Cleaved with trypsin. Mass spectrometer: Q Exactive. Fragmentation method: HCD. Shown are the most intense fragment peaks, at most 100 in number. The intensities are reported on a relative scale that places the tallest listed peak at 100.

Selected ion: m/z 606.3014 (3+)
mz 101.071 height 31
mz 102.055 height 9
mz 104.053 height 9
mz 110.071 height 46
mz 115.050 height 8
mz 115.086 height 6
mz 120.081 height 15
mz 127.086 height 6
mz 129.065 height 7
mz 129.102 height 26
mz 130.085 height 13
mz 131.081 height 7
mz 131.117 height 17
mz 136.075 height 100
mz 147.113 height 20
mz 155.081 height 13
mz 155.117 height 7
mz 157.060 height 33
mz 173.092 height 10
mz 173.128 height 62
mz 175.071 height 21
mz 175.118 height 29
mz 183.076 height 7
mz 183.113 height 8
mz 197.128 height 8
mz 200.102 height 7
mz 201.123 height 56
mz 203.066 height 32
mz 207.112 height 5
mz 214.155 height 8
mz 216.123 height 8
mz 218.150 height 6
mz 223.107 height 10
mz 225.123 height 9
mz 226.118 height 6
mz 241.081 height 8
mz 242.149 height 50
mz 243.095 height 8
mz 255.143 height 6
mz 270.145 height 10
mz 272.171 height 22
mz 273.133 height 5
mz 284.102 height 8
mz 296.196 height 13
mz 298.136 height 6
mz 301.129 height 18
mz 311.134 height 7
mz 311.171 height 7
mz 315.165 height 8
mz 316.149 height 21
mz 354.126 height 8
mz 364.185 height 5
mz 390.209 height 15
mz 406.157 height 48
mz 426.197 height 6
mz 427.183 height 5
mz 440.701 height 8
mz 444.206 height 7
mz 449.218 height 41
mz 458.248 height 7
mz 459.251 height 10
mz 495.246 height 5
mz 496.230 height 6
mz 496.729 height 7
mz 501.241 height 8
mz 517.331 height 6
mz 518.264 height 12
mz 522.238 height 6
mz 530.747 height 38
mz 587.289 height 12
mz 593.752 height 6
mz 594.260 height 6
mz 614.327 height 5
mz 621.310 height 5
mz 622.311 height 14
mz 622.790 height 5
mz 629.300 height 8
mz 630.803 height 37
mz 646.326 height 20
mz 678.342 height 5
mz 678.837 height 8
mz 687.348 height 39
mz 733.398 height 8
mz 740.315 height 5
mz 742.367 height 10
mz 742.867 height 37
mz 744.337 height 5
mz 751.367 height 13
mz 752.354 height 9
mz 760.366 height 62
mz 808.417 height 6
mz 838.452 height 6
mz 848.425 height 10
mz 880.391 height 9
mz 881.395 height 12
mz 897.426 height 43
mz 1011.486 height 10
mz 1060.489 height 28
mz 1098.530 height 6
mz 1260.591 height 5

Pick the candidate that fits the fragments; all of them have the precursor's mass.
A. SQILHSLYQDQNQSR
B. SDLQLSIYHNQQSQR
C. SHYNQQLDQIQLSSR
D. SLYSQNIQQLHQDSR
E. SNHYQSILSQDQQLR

B - SDLQLSIYHNQQSQR. Compare the matched b and y ions: 2 for A, 17 for B, 1 for C, 4 for D and 2 for E.

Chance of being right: 99%
Peak annotations: 175.118 = y1, 390.209 = y3, 518.264 = y4, 646.326 = y5, 760.366 = y6, 897.426 = y7, 449.218 = y7^2+, 1060.489 = y8, 530.747 = y8^2+, 587.289 = y9^2+, 1260.591 = y10, 630.803 = y10^2+, 687.348 = y11^2+, 751.367 = y12^2+, 203.066 = b2, 316.149 = b3, 444.206 = b4, 501.241 = y4-NH3, 629.300 = y5-NH3, 880.391 = y7-NH3, 440.701 = y7-NH3^2+, 522.238 = y8-NH3^2+, 678.342 = y11-H2O^2+, 678.837 = y11-NH3^2+, 742.867 = y12-NH3^2+, 298.136 = b3-H2O, 426.197 = b4-H2O, 427.183 = b4-NH3, 175.071 = a2, 173.128 = int LS-CO, 183.113 = int LS-H2O, 201.123 = int LS, 214.155 = int LQ-CO, 242.149 = int LQ, 273.133 = int YH-CO, 301.129 = int YH, 364.185 = int SIY, 101.071 = Q immonium, 110.071 = H immonium, 136.075 = Y immonium